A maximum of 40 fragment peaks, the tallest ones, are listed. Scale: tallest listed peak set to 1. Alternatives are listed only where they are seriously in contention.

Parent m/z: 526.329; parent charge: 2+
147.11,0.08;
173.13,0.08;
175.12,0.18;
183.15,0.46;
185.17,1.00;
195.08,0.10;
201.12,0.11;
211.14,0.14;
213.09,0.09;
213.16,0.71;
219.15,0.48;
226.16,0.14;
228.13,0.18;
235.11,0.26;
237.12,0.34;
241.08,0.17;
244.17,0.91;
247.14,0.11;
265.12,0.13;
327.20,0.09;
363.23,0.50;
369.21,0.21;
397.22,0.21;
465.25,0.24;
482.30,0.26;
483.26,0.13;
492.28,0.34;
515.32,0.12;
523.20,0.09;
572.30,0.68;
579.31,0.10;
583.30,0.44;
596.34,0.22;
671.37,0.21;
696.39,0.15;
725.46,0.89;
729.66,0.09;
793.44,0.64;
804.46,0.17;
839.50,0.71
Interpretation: VLNPISALPK
Certainty: 0.99
Calculated monoisotopic mass: 1050.6437 Da
Backbone bonds with an ion: 5 of 9
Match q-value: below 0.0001
Protein match: E3 ubiquitin-protein ligase DZIP3 (Dzip3, Q7TPV2)
Protein's organism: Mus musculus
Neutral mass: 1050.643 Da
Order not shown by the fragments: V1-L2, P4-I5, S6-L8
Explained peaks:
147.11 y1
173.13 IS-CO internal
183.15 PI-CO internal
185.17 a2
201.12 IS internal
211.14 PI internal
213.16 b2
226.16 y2-H2O
228.13 LN internal
244.17 y2
327.20 b3
363.23 y7++
369.21 PISA internal
482.30 PISAL internal
515.32 y5
725.46 y7
839.50 y8

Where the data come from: Biological source: Mus musculus. Conditions of this sample: material: RNA pull-down eluate from differentiated neuronal cell lysate; extract: desthiobiotinylated RNA affinity purification. Cleavage enzyme: trypsin. Which instrument? Q Exactive HF. Fragment m/z values are singly charged equivalents where a charge could be assigned, and as recorded otherwise.